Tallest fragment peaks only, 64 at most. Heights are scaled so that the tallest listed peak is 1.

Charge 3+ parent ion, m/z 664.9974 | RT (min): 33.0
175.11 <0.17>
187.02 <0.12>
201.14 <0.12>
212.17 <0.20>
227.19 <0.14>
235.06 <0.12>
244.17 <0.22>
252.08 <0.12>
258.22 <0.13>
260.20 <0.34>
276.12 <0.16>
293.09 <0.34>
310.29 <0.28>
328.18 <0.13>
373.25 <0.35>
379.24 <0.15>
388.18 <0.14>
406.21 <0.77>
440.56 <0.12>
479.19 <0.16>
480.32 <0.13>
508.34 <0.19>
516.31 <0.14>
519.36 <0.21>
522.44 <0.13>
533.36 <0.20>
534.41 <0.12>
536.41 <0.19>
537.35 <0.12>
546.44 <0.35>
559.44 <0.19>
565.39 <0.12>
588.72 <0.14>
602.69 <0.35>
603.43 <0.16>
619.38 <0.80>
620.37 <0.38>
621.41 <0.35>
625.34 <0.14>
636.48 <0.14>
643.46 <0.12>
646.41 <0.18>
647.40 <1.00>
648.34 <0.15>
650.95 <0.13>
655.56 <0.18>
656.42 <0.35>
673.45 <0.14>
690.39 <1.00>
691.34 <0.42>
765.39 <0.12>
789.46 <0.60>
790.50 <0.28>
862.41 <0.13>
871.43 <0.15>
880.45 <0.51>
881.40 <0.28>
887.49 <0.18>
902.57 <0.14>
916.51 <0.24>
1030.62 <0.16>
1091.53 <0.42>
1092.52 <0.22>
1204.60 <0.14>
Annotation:
- y1, 175.11
- b2, 201.14
- b3, 258.22
- b5, 508.34
- y4, 522.44
- b10^2+, 546.44
- b11^2+, 602.69
- y5, 619.38
- y5 isotope, 620.37
- b6, 636.48
- b12-H2O^2+, 643.46
- y6, 690.39
- y6 isotope, 691.34
- b7, 765.39
- y7, 789.46
- y7 isotope, 790.50
- b8-H2O, 862.41
- b8, 880.45
- b8 isotope, 881.40
- y8, 902.57
- b10, 1091.53
- b10 isotope, 1092.52
- b11, 1204.60
Matches:
1. AEGHIQEDPNLVAPFAER [99%]
Molecular formula: C87H133N25O29; Theoretical neutral mass: 1991.9701 Da; Precursor error: +0.1 ppm; Intensity explained: 44%; Cleavages seen: 12 of 17; Neutral mass: 1991.970 Da

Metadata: Conditions of this sample: organism: enrichment culture (Acetobacterium wieringae and Comamonas sp.); material: cells; medium: H2/bicarbonate minimal medium; treatment: no isoprene; time: 10 days. The enzyme used for digestion was trypsin. Instrument and fragmentation method: Orbitrap Fusion Lumos, HCD. Fragment masses are of low resolution, good to about 0.5 m/z.